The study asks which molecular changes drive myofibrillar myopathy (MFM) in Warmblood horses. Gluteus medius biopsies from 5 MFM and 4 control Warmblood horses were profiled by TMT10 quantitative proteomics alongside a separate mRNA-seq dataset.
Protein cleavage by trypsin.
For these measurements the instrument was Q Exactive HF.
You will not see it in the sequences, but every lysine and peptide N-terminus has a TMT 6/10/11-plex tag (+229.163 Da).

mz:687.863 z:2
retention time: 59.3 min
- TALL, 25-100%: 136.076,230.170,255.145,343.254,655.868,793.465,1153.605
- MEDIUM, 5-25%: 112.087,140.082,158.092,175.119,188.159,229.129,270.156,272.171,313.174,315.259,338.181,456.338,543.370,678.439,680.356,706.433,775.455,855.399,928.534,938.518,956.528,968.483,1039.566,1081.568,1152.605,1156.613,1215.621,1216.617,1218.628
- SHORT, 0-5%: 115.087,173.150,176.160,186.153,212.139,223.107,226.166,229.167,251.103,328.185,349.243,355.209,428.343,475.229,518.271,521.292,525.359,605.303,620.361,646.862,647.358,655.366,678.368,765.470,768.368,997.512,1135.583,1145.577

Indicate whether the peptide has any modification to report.
Yes. Modification entry: oxidation on M7.

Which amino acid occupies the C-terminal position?
The residue is arginine (R).

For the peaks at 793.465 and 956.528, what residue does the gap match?
The gap is 163.063, which matches tyrosine (Y), residue mass 163.063.

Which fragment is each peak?
175.119 -> y1 +R, 272.171 -> y2 +P, 343.254 -> b1 +L, 456.338 -> b2 +I, 543.370 -> b3 +S, 706.433 -> b4 +Y, 793.465 -> b5 +S, 956.528 -> b6 +Y, 158.092 -> y1-NH3, 255.145 -> y2-NH3, 355.209 -> y3-CH4SO, 518.271 -> y4-CH4SO, 605.303 -> y5-CH4SO, 768.368 -> y6-CH4SO, 855.399 -> y7-CH4SO, 968.483 -> y8-CH4SO, 525.359 -> b3-H2O, 775.455 -> b5-H2O, 938.518 -> b6-H2O, 1039.566 -> b7-CH4SO, 315.259 -> a1, 428.343 -> a2, 678.439 -> a4, 765.470 -> a5, 928.534 -> a6, 655.868 -> p-CH4SO^2, 112.087 -> imm R-NH3, 136.076 -> imm Y, 230.170 -> whole tag

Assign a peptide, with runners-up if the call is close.
LISYSYM(ox)PR
Probability correct: 99%

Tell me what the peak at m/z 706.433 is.
Peak m/z 706.433 -> b4: the first 4 residues (LISY), charge 1+.